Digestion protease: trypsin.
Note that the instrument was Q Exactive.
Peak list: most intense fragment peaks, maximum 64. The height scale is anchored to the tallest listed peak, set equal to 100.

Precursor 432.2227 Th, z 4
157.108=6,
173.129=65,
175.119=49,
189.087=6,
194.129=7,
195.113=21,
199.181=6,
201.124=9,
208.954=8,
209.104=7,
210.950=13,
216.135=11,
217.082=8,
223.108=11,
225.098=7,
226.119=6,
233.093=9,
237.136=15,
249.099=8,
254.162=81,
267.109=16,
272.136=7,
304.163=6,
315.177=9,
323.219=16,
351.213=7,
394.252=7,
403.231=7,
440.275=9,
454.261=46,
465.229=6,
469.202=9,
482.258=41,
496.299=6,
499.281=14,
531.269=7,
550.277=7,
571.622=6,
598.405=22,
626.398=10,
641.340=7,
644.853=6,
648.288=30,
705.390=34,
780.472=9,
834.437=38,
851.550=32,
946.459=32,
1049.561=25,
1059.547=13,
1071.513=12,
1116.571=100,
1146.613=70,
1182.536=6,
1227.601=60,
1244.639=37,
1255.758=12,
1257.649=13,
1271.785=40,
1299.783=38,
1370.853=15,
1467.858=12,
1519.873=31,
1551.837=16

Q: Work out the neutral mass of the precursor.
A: Applying (m/z − 1.00728) × 4 yields 1724.862 Da.

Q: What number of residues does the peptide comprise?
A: 15 residues long.

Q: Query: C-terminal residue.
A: The residue is arginine (R).

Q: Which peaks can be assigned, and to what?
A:
ion	m/z
y1+	175.12
y2+	304.16
y3+	403.23
y6+	705.39
y7+	834.44
y9+	1049.56
y10+	1146.61
b2+	201.12
y1-H2O+	157.11
y11-H2O+	1257.65
a2+	173.13

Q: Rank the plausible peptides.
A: SLYSEPSKESSKVER
Chance of being right: 99%